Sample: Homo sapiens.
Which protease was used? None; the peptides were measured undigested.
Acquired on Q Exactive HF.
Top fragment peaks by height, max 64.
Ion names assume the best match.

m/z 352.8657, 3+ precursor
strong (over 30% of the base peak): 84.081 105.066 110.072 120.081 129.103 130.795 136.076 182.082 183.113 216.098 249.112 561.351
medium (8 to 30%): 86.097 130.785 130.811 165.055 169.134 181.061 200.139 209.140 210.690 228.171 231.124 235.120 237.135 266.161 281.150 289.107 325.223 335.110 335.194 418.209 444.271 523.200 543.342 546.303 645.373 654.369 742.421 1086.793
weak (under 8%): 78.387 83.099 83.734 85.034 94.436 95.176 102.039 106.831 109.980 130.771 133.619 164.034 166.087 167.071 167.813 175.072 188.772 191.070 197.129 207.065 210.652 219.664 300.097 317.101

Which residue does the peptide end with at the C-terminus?
Y (tyrosine).

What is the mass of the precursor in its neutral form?
A neutral mass of 1055.575 Da follows from (m/z − 1.00728) × 3.

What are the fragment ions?
182.082: y1 +Y, 281.150: y2 +V, 418.209: y3 +H, 546.303: y4 +K, 645.373: y5 +V, 742.421: y6 +P, 216.098: b2 +SQ, 325.223: int PVK, 561.351: int PVKHV, 84.081: immonium K-NH3, 110.072: immonium H, 136.076: immonium Y

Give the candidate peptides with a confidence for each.
SQVPVKHVY
Reliability: 0.99

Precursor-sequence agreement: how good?
Error in ppm: -1.0 (calculated m/z 352.8661).